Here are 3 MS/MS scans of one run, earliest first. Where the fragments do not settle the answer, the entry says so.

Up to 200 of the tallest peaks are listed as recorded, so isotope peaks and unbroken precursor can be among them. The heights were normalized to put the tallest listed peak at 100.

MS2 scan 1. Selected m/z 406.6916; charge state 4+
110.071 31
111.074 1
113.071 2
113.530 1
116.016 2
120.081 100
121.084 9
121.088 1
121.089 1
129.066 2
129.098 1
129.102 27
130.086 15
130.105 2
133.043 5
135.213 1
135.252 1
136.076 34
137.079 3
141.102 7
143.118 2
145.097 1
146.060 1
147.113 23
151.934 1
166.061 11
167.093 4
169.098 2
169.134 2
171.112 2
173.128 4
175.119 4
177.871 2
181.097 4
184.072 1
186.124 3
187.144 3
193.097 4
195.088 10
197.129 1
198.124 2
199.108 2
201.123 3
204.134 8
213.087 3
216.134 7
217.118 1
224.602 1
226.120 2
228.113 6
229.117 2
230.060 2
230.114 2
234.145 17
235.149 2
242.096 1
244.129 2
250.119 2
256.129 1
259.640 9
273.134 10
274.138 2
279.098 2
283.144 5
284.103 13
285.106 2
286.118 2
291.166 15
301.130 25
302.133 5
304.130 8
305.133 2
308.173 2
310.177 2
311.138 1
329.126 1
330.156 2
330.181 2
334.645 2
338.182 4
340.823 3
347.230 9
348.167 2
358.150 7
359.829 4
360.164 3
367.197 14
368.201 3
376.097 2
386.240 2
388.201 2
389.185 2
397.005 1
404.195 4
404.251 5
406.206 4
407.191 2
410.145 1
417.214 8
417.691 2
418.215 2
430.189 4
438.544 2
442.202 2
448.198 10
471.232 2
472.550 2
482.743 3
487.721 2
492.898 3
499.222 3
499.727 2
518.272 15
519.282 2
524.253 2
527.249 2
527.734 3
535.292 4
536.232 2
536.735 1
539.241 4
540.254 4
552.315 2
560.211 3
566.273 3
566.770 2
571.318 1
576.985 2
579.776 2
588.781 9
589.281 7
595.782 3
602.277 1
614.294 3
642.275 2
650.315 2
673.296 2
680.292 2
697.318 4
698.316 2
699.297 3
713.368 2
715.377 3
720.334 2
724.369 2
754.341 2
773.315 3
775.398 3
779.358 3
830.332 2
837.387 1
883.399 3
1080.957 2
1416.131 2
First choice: FYHPDK[+57.0215]EDGMLSK - 0.60; FYHPD[+57.0215]KEDGMLSK - 0.05; FYHPDKE[+57.0215]DGMLSK - 0.05
The doubt is over which residue is modified.
Ion assignments (best match): imm F at 120.08, imm Y at 136.08, imm H at 110.07, y1-H2O at 129.10, internal-YH at 301.13, y1 at 147.11, y2 at 234.15, y1-NH3 at 130.09, b3 at 448.20, internal-YH-CO at 273.13, y10++ at 588.78, y3 at 347.23, imm F isotope at 121.08, y10++ isotope at 589.28, y2-H2O at 216.13, a2 at 283.14, internal-YH isotope at 302.13, y5 at 535.29, internal-LS-CO at 173.13, b3-H2O at 430.19, y9++ at 540.25, internal-PD at 213.09, internal-PDK[+57.0215]EDG at 699.30, y7 at 779.36, internal-LS at 201.12, y12+++ at 492.90, imm Y isotope at 137.08, y8++ at 482.74, y6 at 650.32, internal-GMLS at 389.19, y10-H2O++ at 579.78, internal-PDK[+57.0215]ED at 642.28, y1-H2O isotope at 130.11, internal-PDK[+57.0215]E at 527.25, b8-H2O++ at 536.23, y11+++ at 438.54, internal-YH-CO isotope at 274.14, y2 isotope at 235.15, b7++ at 487.72, b8-H2O++ isotope at 536.74, b2 at 311.14, imm H isotope at 111.07, y2-NH3 at 217.12, b3++ at 224.60

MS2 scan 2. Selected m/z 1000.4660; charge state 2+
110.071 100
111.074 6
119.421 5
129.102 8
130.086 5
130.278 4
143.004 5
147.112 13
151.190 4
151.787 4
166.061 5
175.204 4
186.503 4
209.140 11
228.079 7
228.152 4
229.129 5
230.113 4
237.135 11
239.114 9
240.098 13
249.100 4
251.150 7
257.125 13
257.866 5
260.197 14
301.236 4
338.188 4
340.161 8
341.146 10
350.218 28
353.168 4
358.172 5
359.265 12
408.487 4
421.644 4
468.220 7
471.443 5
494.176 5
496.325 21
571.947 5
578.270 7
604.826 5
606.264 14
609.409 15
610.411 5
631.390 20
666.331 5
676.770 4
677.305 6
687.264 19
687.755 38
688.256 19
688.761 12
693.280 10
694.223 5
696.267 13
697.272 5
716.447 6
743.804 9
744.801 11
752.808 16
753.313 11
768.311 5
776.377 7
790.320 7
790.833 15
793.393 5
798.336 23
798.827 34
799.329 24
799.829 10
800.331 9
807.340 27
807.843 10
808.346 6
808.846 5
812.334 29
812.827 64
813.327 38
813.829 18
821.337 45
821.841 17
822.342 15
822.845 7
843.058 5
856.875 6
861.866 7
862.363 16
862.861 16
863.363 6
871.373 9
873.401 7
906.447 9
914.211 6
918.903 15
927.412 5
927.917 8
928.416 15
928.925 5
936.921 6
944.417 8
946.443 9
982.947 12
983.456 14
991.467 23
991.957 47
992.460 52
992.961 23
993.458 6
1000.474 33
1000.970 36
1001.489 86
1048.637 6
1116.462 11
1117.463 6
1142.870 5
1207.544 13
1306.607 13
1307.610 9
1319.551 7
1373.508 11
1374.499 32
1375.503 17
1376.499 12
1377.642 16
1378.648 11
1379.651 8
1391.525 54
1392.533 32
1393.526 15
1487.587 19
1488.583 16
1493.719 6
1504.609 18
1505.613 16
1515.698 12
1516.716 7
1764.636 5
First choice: QQTQHAVEGDC[+57.0215]DIHVLK plus a sodium ion in place of a proton (+21.982 Da), site not determined - 0.90
Source protein: Alpha-2-HS-glycoprotein (AHSG, P12763)
Ion assignments: imm H at 110.07, b14-NH3++ at 812.83, b12 at 1391.53, prec-NH3++ isotope at 992.46, prec-NH3++ at 991.96, b14++ at 821.34, b12-NH3++ at 687.76, b14-NH3++ isotope at 813.33, b12-NH3 at 1374.50, b12 isotope at 1392.53, b14-H2O++ at 812.33, internal-IHV at 350.22, prec-NH3++ 2nd isotope at 992.96, prec-H2O++ at 991.47, y4 at 496.33, b12-H2O++ at 687.26, b12-NH3++ isotope at 688.26, b13-NH3 at 1487.59, b13 at 1504.61, b14-NH3++ 2nd isotope at 813.83, b12-NH3 isotope at 1375.50, b14++ isotope at 821.84, b15-NH3++ at 862.36, b13++ at 752.81, y12 at 1377.64, b13-NH3 isotope at 1488.58, b15-NH3++ isotope at 862.86, b13 isotope at 1505.61, y16-NH3++ isotope at 928.42, b16-NH3++ at 918.90, y5 at 609.41, b12 2nd isotope at 1393.53, b14++ 2nd isotope at 822.34, y2 at 260.20, b5-NH3 at 606.26, b2-NH3 at 240.10, b12++ at 696.27, b2 at 257.13, y11 at 1306.61, y1 at 147.11, y10 at 1207.54, y3 at 359.27, b12-NH3 2nd isotope at 1376.50, b12-NH3++ 2nd isotope at 688.76, internal-HV at 237.14, b13++ isotope at 753.31, b12-H2O at 1373.51, y12 isotope at 1378.65, b10 at 1116.46, internal-HV-CO at 209.14, b3-NH3 at 341.15, y11 isotope at 1307.61, b13-H2O++ at 743.80, b2-H2O at 239.11, y1-H2O at 129.10, b8 at 944.42, y12 2nd isotope at 1379.65, b3-H2O at 340.16, y16-NH3++ at 927.92, b15-H2O++ at 861.87, b14++ 3rd isotope at 822.85, internal-IH at 251.15, b4-H2O at 468.22, b15-NH3++ 2nd isotope at 863.36, b6-NH3 at 677.31, b10 isotope at 1117.46, imm H isotope at 111.07, prec-NH3++ 3rd isotope at 993.46, b3 at 358.17, b16++ at 927.41, y16-NH3++ 2nd isotope at 928.93, y1-NH3 at 130.09, y5 isotope at 610.41, b7 at 793.39, a2 at 229.13, internal-QT at 230.11

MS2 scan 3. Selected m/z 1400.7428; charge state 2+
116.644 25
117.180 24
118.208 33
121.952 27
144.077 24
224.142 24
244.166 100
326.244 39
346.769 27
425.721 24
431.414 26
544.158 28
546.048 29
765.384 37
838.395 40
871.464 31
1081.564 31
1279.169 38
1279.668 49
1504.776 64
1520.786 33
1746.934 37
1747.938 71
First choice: IVLLDESFHPLNELVPLVYVEDPK, carrying a sodium ion in place of a proton (+21.982 Da) at an undetermined site - 0.40
Ion assignments: y2 at 244.17, y15 isotope at 1747.94, b22++ isotope at 1279.67, b3 at 326.24, b22++ at 1279.17, y15 at 1746.93, y9 at 1081.56

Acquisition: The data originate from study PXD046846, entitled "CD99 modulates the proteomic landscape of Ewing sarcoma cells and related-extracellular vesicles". The sample was obtained from Homo sapiens. The digesting enzyme was trypsin. Recorded on Q Exactive.